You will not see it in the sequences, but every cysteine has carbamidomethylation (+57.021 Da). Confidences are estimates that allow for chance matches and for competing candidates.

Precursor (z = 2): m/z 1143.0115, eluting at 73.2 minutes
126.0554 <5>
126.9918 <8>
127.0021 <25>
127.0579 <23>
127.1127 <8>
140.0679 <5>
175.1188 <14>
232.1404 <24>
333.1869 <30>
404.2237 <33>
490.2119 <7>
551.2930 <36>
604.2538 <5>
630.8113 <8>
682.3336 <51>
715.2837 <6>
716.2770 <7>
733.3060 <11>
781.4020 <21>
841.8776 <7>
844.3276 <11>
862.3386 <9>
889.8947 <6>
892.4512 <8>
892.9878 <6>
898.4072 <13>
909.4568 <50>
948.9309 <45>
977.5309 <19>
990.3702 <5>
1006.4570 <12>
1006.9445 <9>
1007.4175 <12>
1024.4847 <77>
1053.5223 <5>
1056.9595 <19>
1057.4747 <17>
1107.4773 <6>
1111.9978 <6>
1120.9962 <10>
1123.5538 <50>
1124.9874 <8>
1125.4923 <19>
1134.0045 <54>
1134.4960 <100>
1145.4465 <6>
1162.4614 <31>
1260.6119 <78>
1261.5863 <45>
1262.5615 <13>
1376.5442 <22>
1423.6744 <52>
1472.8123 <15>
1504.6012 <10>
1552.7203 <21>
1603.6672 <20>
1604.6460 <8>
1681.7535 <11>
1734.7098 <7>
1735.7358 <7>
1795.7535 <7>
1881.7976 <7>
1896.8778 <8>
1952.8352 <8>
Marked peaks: 175.12 = y1, 232.14 = y2, 333.19 = y3, 404.22 = y4, 490.21 = b5, 551.29 = y5, 604.25 = b6, 630.81 = y11^2, 682.33 = y6, 715.28 = b7-H2O, 716.28 = b7-NH3, 733.31 = b7, 781.40 = y7, 844.33 = b8-H2O, 862.34 = b8, 889.89 = y15-NH3^2, 898.41 = y15^2, 909.46 = y8, 948.93 = y16^2, 1006.46 = y17^2, 1024.48 = y9, 1056.96 = y18^2, 1107.48 = y19^2, 1123.55 = y10, 1134.00 = precursor-H2O^2, 1134.50 = precursor-NH3^2, 1145.45 = b10-NH3, 1162.46 = b10, 1260.61 = y11, 1376.54 = b12, 1423.67 = y12, 1504.60 = b13, 1552.72 = y13, 1603.67 = b14, 1681.75 = y14, 1734.71 = b15, 1881.80 = b16, 1896.88 = y16, 1952.84 = b17
Rank 1: ATTDTNEEYHVDQVMFATGR
Estimated probability: 0.99
Not ruled out: n/a
Monoisotopic mass: 2284.0066 Da
Mass error: +0.8 ppm
Intensity explained: 77%
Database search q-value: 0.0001

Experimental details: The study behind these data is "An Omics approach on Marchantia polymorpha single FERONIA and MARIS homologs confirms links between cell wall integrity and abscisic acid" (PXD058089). The sample material stems from Marchantia polymorpha. Conditions of this sample: run type: fraction series; material: thallus with rhizoids; pooled conditions: Tak-1, Tak-2, Mpfer-1, Mpmri-1; extract: strong cation exchange fractionation; fraction: SCX fraction 6. Proteins were cut into peptides with trypsin. Mass spectrometer Q Exactive Plus, fragmentation HCD.